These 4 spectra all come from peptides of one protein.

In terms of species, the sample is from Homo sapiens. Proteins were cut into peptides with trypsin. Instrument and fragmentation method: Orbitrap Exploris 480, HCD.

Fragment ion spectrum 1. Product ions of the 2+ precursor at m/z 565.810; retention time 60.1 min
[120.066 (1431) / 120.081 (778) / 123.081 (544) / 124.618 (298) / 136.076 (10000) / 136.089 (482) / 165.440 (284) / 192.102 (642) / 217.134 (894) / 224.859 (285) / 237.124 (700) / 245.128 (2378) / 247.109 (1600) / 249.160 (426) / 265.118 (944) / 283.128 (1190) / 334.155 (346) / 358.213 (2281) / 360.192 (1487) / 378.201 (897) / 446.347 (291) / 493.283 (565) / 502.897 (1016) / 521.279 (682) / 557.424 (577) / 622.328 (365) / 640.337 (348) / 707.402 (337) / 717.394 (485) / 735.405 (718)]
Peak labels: y1 (120.066) | imm(F) (120.081) | imm(Y) (136.076) | PF-CO internal (217.134) | a2 (237.124) | PF internal (245.128) | b2-H2O (247.109) | b2 (265.118) | y2 (283.128) | LPF internal (358.213) | b3-H2O (360.192) | b3 (378.201) | PFLY internal (521.279) | y5-H2O (622.328) | y5 (640.337) | b6-H2O (717.394) | b6 (735.405)
Assignment: YTLLPFLYT, near certain, 99%

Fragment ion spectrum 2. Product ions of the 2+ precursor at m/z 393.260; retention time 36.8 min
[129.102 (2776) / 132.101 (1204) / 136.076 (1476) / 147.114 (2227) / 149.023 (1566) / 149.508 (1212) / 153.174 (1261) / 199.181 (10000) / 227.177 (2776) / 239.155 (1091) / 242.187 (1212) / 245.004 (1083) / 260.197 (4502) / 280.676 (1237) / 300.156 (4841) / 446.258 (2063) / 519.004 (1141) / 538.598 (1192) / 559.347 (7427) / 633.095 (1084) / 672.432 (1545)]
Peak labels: y1-H2O (129.102) | y1 (147.114) | a2 (199.181) | b2 (227.177) | y2-H2O (242.187) | y2 (260.197) | IAD internal (300.156) | y4 (446.258) | y5 (559.347) | y6 (672.432)
Assignment: LLIADLK, near certain, 99%

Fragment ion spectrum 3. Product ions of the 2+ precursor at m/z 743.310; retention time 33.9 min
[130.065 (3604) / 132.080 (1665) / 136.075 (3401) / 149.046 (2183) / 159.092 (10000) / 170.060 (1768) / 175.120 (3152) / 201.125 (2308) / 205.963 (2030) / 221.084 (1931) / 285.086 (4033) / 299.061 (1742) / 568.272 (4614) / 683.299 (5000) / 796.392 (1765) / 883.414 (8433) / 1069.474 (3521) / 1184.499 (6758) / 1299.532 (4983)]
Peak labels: imm(Y) (136.075) | imm(W) (159.092) | y1 (175.120) | SI internal (201.125) | y4 (568.272) | y5 (683.299) | y6 (796.392) | y7 (883.414) | y9 (1069.474) | y10 (1184.499) | y11 (1299.532)
Assignment: WDDGESIDTYER, near certain, 99%

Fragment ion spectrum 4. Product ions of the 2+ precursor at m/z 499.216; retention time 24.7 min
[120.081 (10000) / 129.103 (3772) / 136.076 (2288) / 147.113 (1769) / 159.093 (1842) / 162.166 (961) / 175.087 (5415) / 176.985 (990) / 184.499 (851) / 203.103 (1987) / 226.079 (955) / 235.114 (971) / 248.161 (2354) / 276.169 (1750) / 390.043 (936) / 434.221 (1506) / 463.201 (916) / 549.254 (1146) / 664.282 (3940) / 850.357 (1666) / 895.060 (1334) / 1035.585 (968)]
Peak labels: imm(F) (120.081) | y1-H2O (129.103) | y1 (147.113) | imm(W) (159.093) | y2 (248.161) | y4 (434.221) | y5 (549.254) | y6 (664.282) | y7 (850.357)
Assignment: FWDDGETK, near certain, 99%

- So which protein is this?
  Sucrase-isomaltase, intestinal (SI, P14410).